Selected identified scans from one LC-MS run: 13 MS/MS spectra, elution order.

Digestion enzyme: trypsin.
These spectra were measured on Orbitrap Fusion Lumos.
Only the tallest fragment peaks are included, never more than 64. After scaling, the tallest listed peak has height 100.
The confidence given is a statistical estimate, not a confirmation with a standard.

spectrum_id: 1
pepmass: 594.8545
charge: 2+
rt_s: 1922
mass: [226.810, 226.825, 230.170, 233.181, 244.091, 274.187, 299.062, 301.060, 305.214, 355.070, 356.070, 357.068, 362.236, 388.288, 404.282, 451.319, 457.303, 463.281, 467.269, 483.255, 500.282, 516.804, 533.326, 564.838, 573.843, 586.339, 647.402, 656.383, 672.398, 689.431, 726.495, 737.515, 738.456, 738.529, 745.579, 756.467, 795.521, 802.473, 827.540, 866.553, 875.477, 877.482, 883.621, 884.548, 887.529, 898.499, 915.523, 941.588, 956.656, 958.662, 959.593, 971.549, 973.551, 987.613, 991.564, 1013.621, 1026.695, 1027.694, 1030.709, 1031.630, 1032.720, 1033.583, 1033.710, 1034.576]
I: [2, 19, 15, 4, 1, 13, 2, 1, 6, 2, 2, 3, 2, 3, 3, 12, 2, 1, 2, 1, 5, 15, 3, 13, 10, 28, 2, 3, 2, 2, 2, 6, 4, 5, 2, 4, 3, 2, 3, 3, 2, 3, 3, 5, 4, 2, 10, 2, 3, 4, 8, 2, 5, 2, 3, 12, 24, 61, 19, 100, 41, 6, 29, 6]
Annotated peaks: 274.187 y(2) +VR; 500.282 y(4) +PE; 656.383 y(5) +R; 404.282 b(1) +[TMTpro]-V; 533.326 b(2) +E; 689.431 b(3) +R; 915.523 b(5) +PE; 483.255 y(4)-NH3; 672.398 b(3)-NH3; 898.499 b(5)-NH3; 887.529 a(5); 586.339 parent-NH3++; 305.214 whole tag
Interpretation: [TMTpro]-VERPEVR
Match probability: 0.85
Other contenders: something unlisted, 0.15

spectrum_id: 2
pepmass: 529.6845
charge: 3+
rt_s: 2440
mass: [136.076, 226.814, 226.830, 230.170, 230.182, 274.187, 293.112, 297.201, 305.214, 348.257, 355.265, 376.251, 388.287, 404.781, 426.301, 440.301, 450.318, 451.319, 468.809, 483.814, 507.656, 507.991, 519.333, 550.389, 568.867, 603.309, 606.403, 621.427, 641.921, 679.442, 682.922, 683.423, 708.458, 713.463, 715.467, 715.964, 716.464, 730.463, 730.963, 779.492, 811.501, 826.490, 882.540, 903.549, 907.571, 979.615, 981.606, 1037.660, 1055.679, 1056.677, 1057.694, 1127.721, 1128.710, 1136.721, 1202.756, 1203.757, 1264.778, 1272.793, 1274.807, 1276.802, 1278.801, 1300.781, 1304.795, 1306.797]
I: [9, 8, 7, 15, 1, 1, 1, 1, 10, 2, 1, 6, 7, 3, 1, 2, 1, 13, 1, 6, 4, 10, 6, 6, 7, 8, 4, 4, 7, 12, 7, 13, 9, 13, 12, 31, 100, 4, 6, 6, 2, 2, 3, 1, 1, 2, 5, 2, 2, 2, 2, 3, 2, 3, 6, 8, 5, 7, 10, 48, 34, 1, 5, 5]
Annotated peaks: 451.319 y(1) +K[TMTpro]; 550.389 y(2) +V; 621.427 y(3) +A; 708.458 y(4) +S; 779.492 y(5) +A; 606.403 y(6)++ +K[TMTpro]; 376.251 b(1) +[TMTpro]-A; 404.781 b(2)++ +K[TMTpro]; 440.301 b(3)++ +A; 483.814 b(4)++ +S; 1037.660 b(5) +A; 519.333 b(5)++; 1136.721 b(6) +V; 568.867 b(6)++; 348.257 a(1); 305.214 whole tag
Interpretation: [TMTpro]-AK[TMTpro]ASAVK[TMTpro]
Match probability: 0.90

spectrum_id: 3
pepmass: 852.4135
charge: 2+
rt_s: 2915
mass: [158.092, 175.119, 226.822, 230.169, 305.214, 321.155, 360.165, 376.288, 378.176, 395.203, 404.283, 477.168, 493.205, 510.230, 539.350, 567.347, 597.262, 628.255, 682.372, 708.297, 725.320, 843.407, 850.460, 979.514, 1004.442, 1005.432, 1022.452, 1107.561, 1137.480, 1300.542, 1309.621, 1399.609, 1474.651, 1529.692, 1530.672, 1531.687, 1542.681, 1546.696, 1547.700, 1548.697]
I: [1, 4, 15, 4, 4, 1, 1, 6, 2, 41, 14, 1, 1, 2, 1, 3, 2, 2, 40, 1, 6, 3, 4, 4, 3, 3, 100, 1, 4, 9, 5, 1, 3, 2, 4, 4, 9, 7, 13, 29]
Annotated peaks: 175.119 y(1) +R; 395.203 y(3) +GY; 510.230 y(4) +D; 597.262 y(5) +S; 725.320 y(6) +Q; 1022.452 y(9) +PAE; 1137.480 y(10) +D; 1300.542 y(11) +Y; 404.283 b(1) +[TMTpro]-V; 567.347 b(2) +Y; 682.372 b(3) +D; 850.460 b(5) +PA; 1107.561 b(7) +EQ; 1309.621 b(9) +SD; 158.092 y(1)-NH3; 321.155 y(2)-NH3; 378.176 y(3)-NH3; 493.205 y(4)-NH3; 708.297 y(6)-NH3; 1004.442 y(9)-H2O; 1005.432 y(9)-NH3; 376.288 a(1); 539.350 a(2); 843.407 parent-H2O++; 628.255 int PAEQSD; 305.214 whole tag
Interpretation: [TMTpro]-VYDPAEQSDGYR
Match probability: 0.99

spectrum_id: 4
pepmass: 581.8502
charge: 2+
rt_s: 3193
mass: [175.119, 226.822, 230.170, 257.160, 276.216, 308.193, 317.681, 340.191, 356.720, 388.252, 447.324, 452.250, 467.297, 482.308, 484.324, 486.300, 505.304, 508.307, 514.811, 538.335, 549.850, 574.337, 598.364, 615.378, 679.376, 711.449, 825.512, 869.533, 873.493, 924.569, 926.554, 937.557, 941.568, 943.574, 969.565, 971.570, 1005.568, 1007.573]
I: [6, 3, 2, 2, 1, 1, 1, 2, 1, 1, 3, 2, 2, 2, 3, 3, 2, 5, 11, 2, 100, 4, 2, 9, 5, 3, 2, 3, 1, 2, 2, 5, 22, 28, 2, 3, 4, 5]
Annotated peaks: 175.119 y(1) +R; 484.324 y(4) +PIV; 598.364 y(5) +N; 711.449 y(6) +L; 452.250 b(1) +[TMTpro]-M[Oxidation]; 679.376 b(3) +LN; 257.160 y(2)-NH3; 467.297 y(4)-NH3; 615.378 b(3)-CH4SO; 825.512 b(5)-CH4SO; 549.850 parent-CH4SO++
Interpretation: [TMTpro]-M[Oxidation]LNPIVR
Match probability: 0.90

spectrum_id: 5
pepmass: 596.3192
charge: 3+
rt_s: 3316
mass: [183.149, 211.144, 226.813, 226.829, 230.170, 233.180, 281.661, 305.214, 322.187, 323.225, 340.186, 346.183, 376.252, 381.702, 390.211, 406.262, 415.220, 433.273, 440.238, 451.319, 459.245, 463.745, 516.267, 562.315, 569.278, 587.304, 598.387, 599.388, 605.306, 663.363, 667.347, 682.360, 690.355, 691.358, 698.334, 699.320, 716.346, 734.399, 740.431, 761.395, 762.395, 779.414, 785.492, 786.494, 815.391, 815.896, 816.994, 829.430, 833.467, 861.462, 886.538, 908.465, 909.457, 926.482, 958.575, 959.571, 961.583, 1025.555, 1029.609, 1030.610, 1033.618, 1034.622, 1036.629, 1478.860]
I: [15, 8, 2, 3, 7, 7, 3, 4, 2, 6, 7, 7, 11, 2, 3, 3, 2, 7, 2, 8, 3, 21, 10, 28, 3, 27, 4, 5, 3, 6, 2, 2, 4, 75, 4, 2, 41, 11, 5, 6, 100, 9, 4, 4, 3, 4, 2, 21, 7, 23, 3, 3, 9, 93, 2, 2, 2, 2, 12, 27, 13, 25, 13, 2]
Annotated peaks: 322.187 y(2) +RF; 459.245 y(3) +H; 516.267 y(4) +G; 587.304 y(5) +A; 716.346 y(6) +E; 829.430 y(7) +L; 415.220 y(7)++; 926.482 y(8) +P; 463.745 y(8)++; 1025.555 y(9) +V; 376.252 b(1) +[TMTpro]-A; 433.273 b(2) +G; 562.315 b(3) +E; 691.358 b(4) +E; 762.395 b(5) +A; 861.462 b(6) +V; 698.334 y(6)-H2O; 699.320 y(6)-NH3; 908.465 y(8)-H2O; 909.457 y(8)-NH3; 663.363 a(4); 734.399 a(5); 833.467 a(6); 183.149 int PL-CO; 211.144 int PL; 340.186 int PLE; 605.306 int PLEAGH; 305.214 whole tag
Interpretation: [TMTpro]-AGEEAVPLEAGHRF
Match probability: 0.99

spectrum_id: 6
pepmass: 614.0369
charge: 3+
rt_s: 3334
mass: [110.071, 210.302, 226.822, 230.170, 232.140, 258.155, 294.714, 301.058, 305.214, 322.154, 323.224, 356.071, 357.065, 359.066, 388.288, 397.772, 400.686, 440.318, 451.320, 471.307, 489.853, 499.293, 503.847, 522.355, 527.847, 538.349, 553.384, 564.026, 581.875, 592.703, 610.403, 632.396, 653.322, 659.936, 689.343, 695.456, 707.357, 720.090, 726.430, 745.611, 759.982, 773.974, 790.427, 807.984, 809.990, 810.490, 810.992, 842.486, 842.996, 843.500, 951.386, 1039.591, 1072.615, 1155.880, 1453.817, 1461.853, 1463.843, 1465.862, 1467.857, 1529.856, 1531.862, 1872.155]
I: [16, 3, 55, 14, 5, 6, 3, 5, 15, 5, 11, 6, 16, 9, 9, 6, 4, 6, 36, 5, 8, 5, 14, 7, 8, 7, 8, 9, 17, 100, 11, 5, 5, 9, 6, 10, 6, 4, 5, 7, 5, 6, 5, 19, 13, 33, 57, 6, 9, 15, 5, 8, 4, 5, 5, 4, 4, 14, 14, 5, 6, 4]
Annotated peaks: 322.154 y(2) +M[Oxidation]R; 397.772 b(2)++ +[TMTpro]-K[TMTpro]G; 503.847 b(4)++ +IV; 553.384 b(5)++ +V; 610.403 b(6)++ +N; 659.936 b(7)++ +V; 695.456 b(8)++ +A; 759.982 b(9)++ +E; 258.155 y(2)-CH4SO; 1039.591 y(10)-CH4SO; 592.703 parent-CH4SO+++; 305.214 whole tag
Interpretation: [TMTpro]-K[TMTpro]GIVVNVAEM[Oxidation]R
Match probability: 0.90

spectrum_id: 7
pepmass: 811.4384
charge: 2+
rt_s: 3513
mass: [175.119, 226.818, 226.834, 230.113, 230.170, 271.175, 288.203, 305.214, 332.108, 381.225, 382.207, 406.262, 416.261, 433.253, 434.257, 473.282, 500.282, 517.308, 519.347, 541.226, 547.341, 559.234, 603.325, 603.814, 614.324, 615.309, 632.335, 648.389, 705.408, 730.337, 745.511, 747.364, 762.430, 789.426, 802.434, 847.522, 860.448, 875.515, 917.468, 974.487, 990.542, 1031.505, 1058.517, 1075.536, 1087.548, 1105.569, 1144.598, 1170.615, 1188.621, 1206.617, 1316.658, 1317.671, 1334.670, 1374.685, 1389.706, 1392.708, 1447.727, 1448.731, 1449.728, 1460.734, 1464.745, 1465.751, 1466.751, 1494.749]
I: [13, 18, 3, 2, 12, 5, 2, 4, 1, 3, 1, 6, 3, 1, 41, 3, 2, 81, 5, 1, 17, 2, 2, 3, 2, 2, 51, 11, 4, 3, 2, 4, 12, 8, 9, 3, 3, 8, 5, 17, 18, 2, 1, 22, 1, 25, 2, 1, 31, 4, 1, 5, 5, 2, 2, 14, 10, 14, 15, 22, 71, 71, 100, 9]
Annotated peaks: 175.119 y(1) +R; 288.203 y(2) +L; 416.261 y(3) +Q; 517.308 y(4) +T; 632.335 y(5) +D; 747.364 y(6) +D; 860.448 y(7) +L; 917.468 y(8) +G; 974.487 y(9) +G; 1075.536 y(10) +T; 1188.621 y(11) +I; 434.257 b(1) +[TMTpro]-E; 547.341 b(2) +I; 648.389 b(3) +T; 705.408 b(4) +G; 762.430 b(5) +G; 875.515 b(6) +L; 990.542 b(7) +D; 1105.569 b(8) +D; 1206.617 b(9) +T; 1334.670 b(10) +Q; 271.175 y(2)-NH3; 500.282 y(4)-NH3; 614.324 y(5)-H2O; 615.309 y(5)-NH3; 730.337 y(6)-NH3; 1058.517 y(10)-NH3; 1170.615 y(11)-H2O; 1316.658 b(10)-H2O; 406.262 a(1); 519.347 a(2); 847.522 a(6); 802.434 parent-H2O++; 230.113 int TQ; 332.108 int DDT; 305.214 whole tag
Interpretation: [TMTpro]-EITGGLDDTQLR
Match probability: 0.99

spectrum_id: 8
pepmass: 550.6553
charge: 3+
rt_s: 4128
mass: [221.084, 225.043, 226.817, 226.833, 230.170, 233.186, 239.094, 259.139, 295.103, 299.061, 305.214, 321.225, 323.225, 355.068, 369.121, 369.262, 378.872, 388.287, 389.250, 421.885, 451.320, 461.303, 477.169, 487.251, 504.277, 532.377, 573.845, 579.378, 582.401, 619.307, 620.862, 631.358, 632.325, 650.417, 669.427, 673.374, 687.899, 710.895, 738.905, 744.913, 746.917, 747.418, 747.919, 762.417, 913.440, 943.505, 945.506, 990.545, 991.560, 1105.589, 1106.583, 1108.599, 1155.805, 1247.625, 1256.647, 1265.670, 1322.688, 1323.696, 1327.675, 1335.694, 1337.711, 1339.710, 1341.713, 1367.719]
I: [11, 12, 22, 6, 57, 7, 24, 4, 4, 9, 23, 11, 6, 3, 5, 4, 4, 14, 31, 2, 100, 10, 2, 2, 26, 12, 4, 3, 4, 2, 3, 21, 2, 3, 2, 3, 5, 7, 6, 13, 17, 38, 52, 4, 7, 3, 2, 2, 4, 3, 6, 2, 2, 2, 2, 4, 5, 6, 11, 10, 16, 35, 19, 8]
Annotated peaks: 389.250 y(3) +LTR; 504.277 y(4) +D; 619.307 y(5) +D; 913.440 y(7) +FF; 369.262 b(1)++ +[TMTpro]-K[TMTpro]; 573.845 b(4)++ +FFD; 631.358 b(5)++ +D; 687.899 b(6)++ +L; 259.139 y(2)-NH3; 487.251 y(4)-NH3; 305.214 whole tag
Interpretation: [TMTpro]-K[TMTpro]FFDDLTR
Match probability: 0.90

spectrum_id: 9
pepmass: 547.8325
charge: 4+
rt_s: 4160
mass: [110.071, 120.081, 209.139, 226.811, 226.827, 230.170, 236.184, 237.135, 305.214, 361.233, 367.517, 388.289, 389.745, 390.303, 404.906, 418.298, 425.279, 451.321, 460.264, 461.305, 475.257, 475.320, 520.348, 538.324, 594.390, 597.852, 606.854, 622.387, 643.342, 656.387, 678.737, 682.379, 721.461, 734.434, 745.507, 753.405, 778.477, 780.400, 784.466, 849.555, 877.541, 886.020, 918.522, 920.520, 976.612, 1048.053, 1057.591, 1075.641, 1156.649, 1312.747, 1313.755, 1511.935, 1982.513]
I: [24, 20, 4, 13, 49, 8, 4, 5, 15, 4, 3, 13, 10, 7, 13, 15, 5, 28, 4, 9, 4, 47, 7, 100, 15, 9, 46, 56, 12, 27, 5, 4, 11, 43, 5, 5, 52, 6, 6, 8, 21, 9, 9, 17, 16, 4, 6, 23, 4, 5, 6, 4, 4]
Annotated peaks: 451.321 y(1) +K[TMTpro]; 849.555 y(4) +LER; 425.279 y(4)++; 1075.641 y(6) +PE; 538.324 y(6)++; 606.854 y(7)++ +H; 404.906 y(7)+++; 656.387 y(8)++ +V; 734.434 y(10)++ +GV; 886.020 y(13)++ +GFV; 418.298 b(1) +[TMTpro]-I; 475.320 b(2) +G; 622.387 b(3) +F; 721.461 b(4) +V; 778.477 b(5) +G; 877.541 b(6) +V; 976.612 b(7) +V; 597.852 y(7)-H2O++; 390.303 a(1); 594.390 a(3); 209.139 int VH-CO; 237.135 int VH; 110.071 immonium H; 120.081 immonium F; 305.214 whole tag
Interpretation: [TMTpro]-IGFVGVVHPELERK[TMTpro]
Match probability: 0.99

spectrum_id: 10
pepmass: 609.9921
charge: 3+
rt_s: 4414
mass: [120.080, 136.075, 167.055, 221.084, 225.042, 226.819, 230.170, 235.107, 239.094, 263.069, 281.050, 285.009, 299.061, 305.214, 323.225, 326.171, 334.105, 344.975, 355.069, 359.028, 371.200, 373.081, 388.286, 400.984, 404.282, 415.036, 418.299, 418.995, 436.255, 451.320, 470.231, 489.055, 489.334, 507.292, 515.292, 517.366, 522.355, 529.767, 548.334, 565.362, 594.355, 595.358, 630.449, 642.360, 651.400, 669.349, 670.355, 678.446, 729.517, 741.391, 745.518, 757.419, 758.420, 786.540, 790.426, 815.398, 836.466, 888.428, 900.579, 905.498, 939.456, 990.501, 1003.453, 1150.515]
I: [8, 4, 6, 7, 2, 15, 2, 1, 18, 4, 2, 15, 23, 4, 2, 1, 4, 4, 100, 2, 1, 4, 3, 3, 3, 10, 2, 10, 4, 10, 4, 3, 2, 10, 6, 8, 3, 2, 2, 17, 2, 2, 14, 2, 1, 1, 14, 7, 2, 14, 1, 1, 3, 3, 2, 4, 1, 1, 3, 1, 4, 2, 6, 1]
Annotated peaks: 451.320 y(1) +K[TMTpro]; 565.362 y(2) +N; 678.446 y(3) +I; 436.255 b(1) +[TMTpro]-M; 507.292 b(2) +A; 670.355 b(3) +Y; 741.391 b(4) +A; 888.428 b(5) +M[Oxidation]; 1003.453 b(6) +D; 1150.515 b(7) +F; 548.334 y(2)-NH3; 939.456 b(6)-CH4SO; 642.360 a(3); 334.105 int AM[Oxidation]D; 120.080 immonium F; 136.075 immonium Y; 305.214 whole tag
Interpretation: [TMTpro]-MAYAM[Oxidation]DFINK[TMTpro]
Match probability: 0.99

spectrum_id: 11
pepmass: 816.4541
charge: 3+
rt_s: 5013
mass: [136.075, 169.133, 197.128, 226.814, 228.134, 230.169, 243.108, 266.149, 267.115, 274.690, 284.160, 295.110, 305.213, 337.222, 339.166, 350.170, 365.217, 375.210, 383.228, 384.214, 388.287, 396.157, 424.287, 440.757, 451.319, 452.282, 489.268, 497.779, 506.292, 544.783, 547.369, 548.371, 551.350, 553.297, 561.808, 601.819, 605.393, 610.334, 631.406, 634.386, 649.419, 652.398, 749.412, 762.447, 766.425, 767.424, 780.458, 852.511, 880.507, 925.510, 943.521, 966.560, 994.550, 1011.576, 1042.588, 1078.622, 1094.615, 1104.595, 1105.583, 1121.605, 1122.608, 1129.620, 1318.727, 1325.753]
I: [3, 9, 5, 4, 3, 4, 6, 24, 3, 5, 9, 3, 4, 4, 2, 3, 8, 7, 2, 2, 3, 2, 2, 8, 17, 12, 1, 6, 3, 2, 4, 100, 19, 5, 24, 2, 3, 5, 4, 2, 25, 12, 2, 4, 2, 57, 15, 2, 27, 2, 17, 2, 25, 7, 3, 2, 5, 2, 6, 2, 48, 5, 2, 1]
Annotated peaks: 451.319 y(1) +K[TMTpro]; 548.371 y(2) +P; 274.690 y(2)++; 649.419 y(3) +T; 780.458 y(4) +M; 943.521 y(5) +Y; 1042.588 y(6) +V; 1129.620 y(7) +S; 1325.753 y(9) +PV; 452.282 b(1) +[TMTpro]-F; 551.350 b(2) +V; 652.398 b(3) +T; 767.424 b(4) +D; 880.507 b(5) +L; 994.550 b(6) +N; 1122.608 b(7) +Q; 1318.727 b(9) +PV; 631.406 y(3)-H2O; 762.447 y(4)-H2O; 925.510 y(5)-H2O; 634.386 b(3)-H2O; 749.412 b(4)-H2O; 1104.595 b(7)-H2O; 1105.583 b(7)-NH3; 424.287 a(1); 852.511 a(5); 966.560 a(6); 1094.615 a(7); 169.133 int PV-CO; 197.128 int PV; 228.134 int LN; 243.108 int NQ; 266.149 int PVS-H2O; 267.115 int YM-CO; 284.160 int PVS; 295.110 int YM; 350.170 int SVY; 383.228 int PVSV; 396.157 int YMT; 136.075 immonium Y; 305.213 whole tag
Interpretation: [TMTpro]-FVTDLNQPVSVYMTPK[TMTpro]
Match probability: 0.99

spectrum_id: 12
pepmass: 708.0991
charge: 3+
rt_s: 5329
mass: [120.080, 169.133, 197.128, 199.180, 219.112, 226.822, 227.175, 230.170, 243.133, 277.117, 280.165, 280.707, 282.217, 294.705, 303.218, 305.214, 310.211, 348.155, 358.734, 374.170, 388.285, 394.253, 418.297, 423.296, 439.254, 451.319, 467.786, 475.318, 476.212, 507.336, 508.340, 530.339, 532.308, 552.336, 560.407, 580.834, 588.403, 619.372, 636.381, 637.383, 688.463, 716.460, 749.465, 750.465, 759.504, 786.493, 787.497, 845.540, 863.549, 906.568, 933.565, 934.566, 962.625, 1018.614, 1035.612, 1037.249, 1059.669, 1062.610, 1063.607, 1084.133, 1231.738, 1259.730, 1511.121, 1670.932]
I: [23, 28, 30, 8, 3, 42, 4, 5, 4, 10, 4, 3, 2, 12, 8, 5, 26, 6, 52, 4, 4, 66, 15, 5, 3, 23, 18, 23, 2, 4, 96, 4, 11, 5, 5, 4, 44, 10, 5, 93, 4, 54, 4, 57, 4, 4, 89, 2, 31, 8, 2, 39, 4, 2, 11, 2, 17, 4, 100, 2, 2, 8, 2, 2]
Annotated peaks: 451.319 y(1) +K[TMTpro]; 508.340 y(2) +G; 637.383 y(3) +E; 750.465 y(4) +I; 863.549 y(5) +L; 962.625 y(6) +V; 1059.669 y(7) +P; 530.339 y(7)++; 418.297 b(1) +[TMTpro]-L; 475.318 b(2) +G; 588.403 b(3) +I; 716.460 b(4) +Q; 787.497 b(5) +A; 934.566 b(6) +F; 1063.607 b(7) +E; 1259.730 b(9) +PV; 619.372 y(3)-H2O; 845.540 y(5)-H2O; 560.407 a(3); 688.463 a(4); 759.504 a(5); 906.568 a(6); 1035.612 a(7); 1231.738 a(9); 169.133 int PV-CO; 197.128 int PV; 199.180 int LI-CO; 219.112 int AF; 227.175 int LI; 243.133 int IE; 277.117 int FE; 310.211 int PVL; 348.155 int AFE; 374.170 int FEP; 423.296 int PVLI; 439.254 int EPVL; 476.212 int QAFE; 552.336 int PVLIE; 120.080 immonium F; 305.214 whole tag
Interpretation: [TMTpro]-LGIQAFEPVLIEGK[TMTpro]
Match probability: 0.99

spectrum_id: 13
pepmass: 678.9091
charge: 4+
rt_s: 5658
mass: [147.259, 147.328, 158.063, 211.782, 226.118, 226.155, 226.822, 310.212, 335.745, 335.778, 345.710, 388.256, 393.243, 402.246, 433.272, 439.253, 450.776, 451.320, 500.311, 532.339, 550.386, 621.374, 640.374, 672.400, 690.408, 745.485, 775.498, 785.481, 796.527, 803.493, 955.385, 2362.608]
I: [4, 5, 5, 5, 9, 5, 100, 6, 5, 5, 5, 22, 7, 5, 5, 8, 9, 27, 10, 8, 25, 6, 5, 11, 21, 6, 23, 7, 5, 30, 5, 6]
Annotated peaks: 451.320 y(1) +K[TMTpro]; 550.386 y(2) +V; 775.498 y(4) +PQ; 388.256 y(4)++; 433.272 b(1) +[TMTpro]-Q; 532.339 b(2) +V; 690.408 b(4) +AS; 803.493 b(5) +L; 672.400 b(4)-H2O; 785.481 b(5)-H2O; 226.118 int PQ; 310.212 int LPV; 439.253 int PVIE
Interpretation: [TMTpro]-QVASLPVIELVNAIDAPQVK[TMTpro]
Match probability: 0.90